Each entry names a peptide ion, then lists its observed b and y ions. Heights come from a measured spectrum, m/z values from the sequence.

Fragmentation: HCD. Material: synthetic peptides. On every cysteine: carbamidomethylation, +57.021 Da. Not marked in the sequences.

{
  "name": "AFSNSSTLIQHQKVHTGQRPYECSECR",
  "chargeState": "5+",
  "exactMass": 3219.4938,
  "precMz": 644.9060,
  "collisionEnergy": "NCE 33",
  "mz": [175.119, 219.113, 335.150, 636.293, 657.826, 721.301, 724.666, 771.825, 805.046, 840.354, 842.741, 876.424, 889.888, 905.434, 934.445, 953.936, 1017.965, 1086.495, 1100.414, 1150.524],
  "intensity": [67, 58, 54, 47, 31, 41, 51, 39, 52, 100, 48, 67, 57, 56, 48, 53, 40, 31, 23, 33],
  "ion": ["y(1)", "b(2)", "y(2)", "y(15)^3", "b(12)^2", "y(11)^2", "y(17)^3", "y(12)^2", "y(19)^3", "y(13)^2", "y(20)^3", "y(21)^3", "y(14)^2", "y(22)^3", "y(23)^3", "y(15)^2", "y(16)^2", "y(17)^2", "y(8)", "y(18)^2"]
}

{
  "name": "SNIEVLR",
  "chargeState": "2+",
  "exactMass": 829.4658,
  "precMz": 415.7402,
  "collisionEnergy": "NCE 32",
  "mz": [175.119, 202.082, 288.203, 315.166, 315.203, 387.271, 444.209, 516.314, 629.398, 743.441],
  "intensity": [36, 75, 20, 3, 1, 81, 1, 100, 71, 4],
  "ion": ["y(1)", "b(2)", "y(2)", "b(3)", "y(5)^2", "y(3)", "b(4)", "y(4)", "y(5)", "y(6)"]
}

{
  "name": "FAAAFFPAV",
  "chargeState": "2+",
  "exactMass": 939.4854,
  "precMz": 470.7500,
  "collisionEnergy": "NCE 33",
  "mz": [118.086, 189.123, 219.113, 286.176, 290.150, 361.187, 508.255, 655.324],
  "intensity": [80, 19, 46, 100, 56, 38, 85, 40],
  "ion": ["y(1)", "y(2)", "b(2)", "y(3)", "b(3)", "b(4)", "b(5)", "b(6)"]
}

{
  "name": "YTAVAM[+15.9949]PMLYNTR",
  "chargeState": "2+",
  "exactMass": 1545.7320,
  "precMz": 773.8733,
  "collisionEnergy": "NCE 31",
  "mz": [175.119, 265.118, 276.167, 336.155, 390.210, 435.224, 447.729, 506.261, 521.246, 553.273, 653.296, 666.357, 797.397, 894.450, 1041.486, 1112.523, 1211.591, 1282.628],
  "intensity": [4, 7, 1, 11, 3, 4, 4, 4, 4, 9, 2, 6, 4, 100, 15, 24, 4, 4],
  "ion": ["y(1)", "b(2)", "y(2)", "b(3)", "y(3)", "b(4)", "y(7)^2", "b(5)", "y(8)^2", "y(4)", "b(6)", "y(5)", "y(6)", "y(7)", "y(8)", "y(9)", "y(10)", "y(11)"]
}

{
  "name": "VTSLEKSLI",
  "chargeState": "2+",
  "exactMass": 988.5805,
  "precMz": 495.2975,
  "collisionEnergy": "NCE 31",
  "mz": [132.102, 201.123, 245.186, 460.313, 589.356, 658.377, 702.440, 745.409, 789.472, 858.493, 890.519],
  "intensity": [30, 100, 12, 46, 37, 28, 24, 12, 100, 9, 48],
  "ion": ["y(1)", "b(2)", "y(2)", "y(4)", "y(5)", "b(6)", "y(6)", "b(7)", "y(7)", "b(8)", "y(8)"]
}

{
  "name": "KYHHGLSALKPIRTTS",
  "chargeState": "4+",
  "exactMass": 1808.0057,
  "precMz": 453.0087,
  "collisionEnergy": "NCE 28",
  "mz": [106.050, 283.645, 292.166, 312.156, 337.695, 368.698, 379.217, 401.743, 411.568, 429.224, 447.733, 460.937, 464.246, 493.803, 504.275, 506.623, 537.319, 560.978, 566.283, 568.322, 568.662, 577.330, 593.861, 622.372, 674.383, 690.902, 736.389, 802.478, 894.458, 1007.542],
  "intensity": [4, 7, 1, 4, 100, 8, 1, 4, 2, 12, 32, 20, 8, 3, 34, 14, 19, 30, 2, 9, 3, 11, 8, 26, 99, 9, 1, 3, 8, 8],
  "ion": ["y(1)", "b(4)^2", "b(2)", "b(5)^2", "y(6)^2", "b(6)^2", "b(10)^3", "y(7)^2", "b(11)^3", "b(3)", "b(8)^2", "y(13)^3", "y(4)", "y(9)^2", "b(9)^2", "y(14)^3", "y(10)^2", "y(15)^3", "b(4)", "b(10)^2", "b(15)^3", "y(5)", "y(11)^2", "y(12)^2", "y(6)", "y(13)^2", "b(6)", "y(7)", "b(8)", "b(9)"]
}

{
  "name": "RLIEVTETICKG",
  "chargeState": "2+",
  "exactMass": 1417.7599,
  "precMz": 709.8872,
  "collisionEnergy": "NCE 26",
  "mz": [204.134, 364.165, 383.277, 471.766, 477.249, 512.319, 528.308, 578.297, 611.388, 672.371, 707.339, 712.435, 808.387, 841.478, 907.455, 942.525, 1036.498, 1055.609, 1215.640, 1262.666],
  "intensity": [33, 48, 2, 9, 7, 8, 2, 9, 11, 4, 2, 7, 4, 20, 5, 33, 2, 100, 65, 3],
  "ion": ["y(2)", "y(3)", "b(3)", "b(8)^2", "y(4)", "b(4)", "b(9)^2", "y(5)", "b(5)", "b(11)^2", "y(6)", "b(6)", "y(7)", "b(7)", "y(8)", "b(8)", "y(9)", "b(9)", "b(10)", "y(11)"]
}

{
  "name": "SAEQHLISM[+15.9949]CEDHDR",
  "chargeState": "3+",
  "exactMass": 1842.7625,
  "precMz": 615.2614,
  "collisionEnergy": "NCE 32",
  "mz": [159.076, 175.119, 214.106, 271.620, 288.119, 290.146, 333.664, 336.141, 390.206, 416.156, 427.205, 433.722, 489.674, 533.190, 542.232, 553.237, 587.255, 589.732, 646.274, 666.321, 671.274, 714.803, 778.833, 779.405, 831.305, 835.333, 843.354, 866.437, 878.872, 978.340, 1013.472, 1065.372, 1178.457, 1291.541],
  "intensity": [90, 54, 19, 12, 28, 27, 6, 5, 5, 34, 89, 4, 23, 100, 78, 60, 4, 47, 48, 88, 71, 92, 16, 60, 91, 16, 45, 24, 10, 14, 10, 52, 24, 10],
  "ion": ["b(2)", "y(1)", "y(3)^2", "y(4)^2", "b(3)", "y(2)", "b(6)^2", "y(5)^2", "b(7)^2", "y(6)^2", "y(3)", "b(8)^2", "y(7)^2", "y(8)^2", "y(4)", "b(5)", "b(10)^2", "y(9)^2", "y(10)^2", "b(6)", "y(5)", "y(11)^2", "y(12)^2", "b(7)", "y(6)", "b(14)^2", "y(13)^2", "b(8)", "y(14)^2", "y(7)", "b(9)", "y(8)", "y(9)", "y(10)"]
}

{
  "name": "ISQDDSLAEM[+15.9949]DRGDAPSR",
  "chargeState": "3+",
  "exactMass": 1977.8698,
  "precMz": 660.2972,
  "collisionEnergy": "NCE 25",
  "mz": [175.119, 201.123, 329.182, 379.699, 430.241, 444.209, 510.730, 559.236, 575.251, 602.289, 610.770, 667.312, 710.828, 768.341, 825.855, 889.884, 933.400],
  "intensity": [2, 24, 2, 3, 17, 7, 8, 3, 25, 2, 45, 22, 39, 40, 89, 57, 100],
  "ion": ["y(1)", "b(2)", "b(3)", "y(7)^2", "y(4)", "b(4)", "y(9)^2", "b(5)", "y(10)^2", "y(6)", "y(11)^2", "y(12)^2", "y(13)^2", "y(14)^2", "y(15)^2", "y(16)^2", "y(17)^2"]
}

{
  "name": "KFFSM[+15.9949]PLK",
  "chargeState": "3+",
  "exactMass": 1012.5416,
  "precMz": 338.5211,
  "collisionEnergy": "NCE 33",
  "mz": [147.113, 179.128, 260.197, 276.171, 357.250, 423.239, 504.285, 510.271, 591.317],
  "intensity": [81, 17, 58, 11, 100, 13, 2, 26, 2],
  "ion": ["y(1)", "y(3)^2", "y(2)", "b(2)", "y(3)", "b(3)", "y(4)", "b(4)", "y(5)"]
}

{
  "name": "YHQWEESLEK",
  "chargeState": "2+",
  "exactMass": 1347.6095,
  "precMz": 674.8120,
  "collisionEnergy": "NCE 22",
  "mz": [147.113, 276.155, 301.130, 389.239, 429.188, 476.271, 480.696, 524.751, 537.238, 593.280, 601.759, 605.314, 615.267, 734.357, 744.310, 873.353, 920.436, 960.385, 1048.495, 1073.469, 1185.553, 1202.511],
  "intensity": [7, 6, 100, 2, 27, 7, 1, 1, 1, 43, 1, 5, 4, 6, 3, 3, 19, 1, 41, 2, 1, 5],
  "ion": ["y(1)", "y(2)", "b(2)", "y(3)", "b(3)", "y(4)", "b(7)^2", "y(8)^2", "b(8)^2", "y(9)^2", "b(9)^2", "y(5)", "b(4)", "y(6)", "b(5)", "b(6)", "y(7)", "b(7)", "y(8)", "b(8)", "y(9)", "b(9)"]
}

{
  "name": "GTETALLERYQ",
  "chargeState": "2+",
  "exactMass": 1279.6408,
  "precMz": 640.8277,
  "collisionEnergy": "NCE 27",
  "mz": [147.076, 159.076, 288.119, 310.140, 389.167, 411.229, 446.748, 460.204, 466.241, 486.261, 497.272, 561.793, 567.793, 573.288, 595.283, 612.317, 686.372, 708.367, 815.415, 821.452, 892.489, 971.516, 993.536, 1122.579, 1134.579],
  "intensity": [10, 24, 12, 9, 19, 2, 1, 28, 29, 16, 1, 1, 3, 20, 71, 1, 8, 100, 2, 99, 49, 19, 39, 9, 15],
  "ion": ["y(1)", "b(2)", "b(3)", "y(2)", "b(4)", "y(6)^2", "y(7)^2", "b(5)", "y(3)", "b(9)^2", "y(8)^2", "y(9)^2", "b(10)^2", "b(6)", "y(4)", "y(10)^2", "b(7)", "y(5)", "b(8)", "y(6)", "y(7)", "b(9)", "y(8)", "y(9)", "b(10)"]
}

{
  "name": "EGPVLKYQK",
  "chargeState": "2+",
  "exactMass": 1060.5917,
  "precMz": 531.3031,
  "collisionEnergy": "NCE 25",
  "mz": [147.113, 187.071, 275.171, 284.124, 340.211, 383.193, 438.235, 438.271, 466.782, 496.277, 566.330, 624.372, 679.414, 778.482, 787.435, 875.535, 915.493, 932.556],
  "intensity": [25, 4, 6, 3, 1, 6, 19, 100, 80, 10, 37, 2, 47, 9, 5, 9, 18, 1],
  "ion": ["y(1)", "b(2)", "y(2)", "b(3)", "y(5)^2", "b(4)", "y(3)", "y(7)^2", "y(8)^2", "b(5)", "y(4)", "b(6)", "y(5)", "y(6)", "b(7)", "y(7)", "b(8)", "y(8)"]
}

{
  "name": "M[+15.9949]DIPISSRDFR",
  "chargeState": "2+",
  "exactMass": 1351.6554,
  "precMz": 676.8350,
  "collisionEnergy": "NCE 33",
  "mz": [175.119, 263.070, 322.187, 376.154, 437.214, 489.262, 545.804, 586.291, 593.315, 603.317, 767.379, 880.464, 916.456, 977.516, 1031.483, 1178.551],
  "intensity": [11, 11, 100, 9, 1, 14, 66, 1, 1, 3, 1, 1, 1, 8, 16, 1],
  "ion": ["y(1)", "b(2)", "y(2)", "b(3)", "y(3)", "y(8)^2", "y(9)^2", "b(5)", "y(4)", "y(10)^2", "y(6)", "y(7)", "b(8)", "y(8)", "b(9)", "b(10)"]
}